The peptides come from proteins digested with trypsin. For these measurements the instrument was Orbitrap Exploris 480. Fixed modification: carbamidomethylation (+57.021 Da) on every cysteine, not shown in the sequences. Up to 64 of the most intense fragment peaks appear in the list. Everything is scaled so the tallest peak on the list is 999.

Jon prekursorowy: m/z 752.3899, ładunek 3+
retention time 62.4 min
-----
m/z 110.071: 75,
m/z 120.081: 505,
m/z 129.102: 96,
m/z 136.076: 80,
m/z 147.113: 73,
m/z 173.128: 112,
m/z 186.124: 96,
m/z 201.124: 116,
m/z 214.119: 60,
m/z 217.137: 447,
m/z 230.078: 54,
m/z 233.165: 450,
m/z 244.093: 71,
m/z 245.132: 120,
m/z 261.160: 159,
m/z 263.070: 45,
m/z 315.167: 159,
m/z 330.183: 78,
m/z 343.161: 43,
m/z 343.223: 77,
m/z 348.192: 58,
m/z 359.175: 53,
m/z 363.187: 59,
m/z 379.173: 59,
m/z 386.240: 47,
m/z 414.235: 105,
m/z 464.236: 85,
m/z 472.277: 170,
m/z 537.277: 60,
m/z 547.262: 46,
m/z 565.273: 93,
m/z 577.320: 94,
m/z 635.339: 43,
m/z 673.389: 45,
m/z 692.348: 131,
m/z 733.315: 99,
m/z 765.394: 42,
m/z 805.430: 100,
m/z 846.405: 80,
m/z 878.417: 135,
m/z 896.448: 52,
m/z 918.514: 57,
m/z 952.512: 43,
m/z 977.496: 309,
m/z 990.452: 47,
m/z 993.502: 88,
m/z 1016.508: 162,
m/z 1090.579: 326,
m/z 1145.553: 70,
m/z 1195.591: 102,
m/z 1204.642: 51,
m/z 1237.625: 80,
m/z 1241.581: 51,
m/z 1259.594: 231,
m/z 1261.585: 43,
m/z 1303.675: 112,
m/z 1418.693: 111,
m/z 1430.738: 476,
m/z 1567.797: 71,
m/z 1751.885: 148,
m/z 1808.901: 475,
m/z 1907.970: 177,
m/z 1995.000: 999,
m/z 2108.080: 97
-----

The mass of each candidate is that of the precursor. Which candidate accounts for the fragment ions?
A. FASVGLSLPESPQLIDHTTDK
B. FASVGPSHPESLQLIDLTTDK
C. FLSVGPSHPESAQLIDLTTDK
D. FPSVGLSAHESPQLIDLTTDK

C, that is, FLSVGPSHPESAQLIDLTTDK. Per candidate, the matched b and y ions number 5 for A, 8 for B, 17 for C and 11 for D.

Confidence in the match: almost certain, 99%
Interpreted peaks: 147.113 -> y1, 363.187 -> y3, 464.236 -> y4, 577.320 -> y5, 692.348 -> y6, 805.430 -> y7, 918.514 -> y8, 1204.642 -> y11, 1430.738 -> y13, 1567.797 -> y14, 1751.885 -> y16, 1808.901 -> y17, 1907.970 -> y18, 1995.000 -> y19, 2108.080 -> y20, 261.160 -> b2, 348.192 -> b3, 129.102 -> y1-H2O, 896.448 -> y17-NH3^2, 330.183 -> b3-H2O, 233.165 -> a2, 379.173 -> GPSH internal, 110.071 -> H immonium, 120.081 -> F immonium
Looks chimeric with: SLNVIVENYPDLK (2+), giving 201.124 -> b2, 315.167 -> b3, 414.235 -> b4, 472.277 -> y4, 635.339 -> y5, 977.496 -> y8, 1090.579 -> y9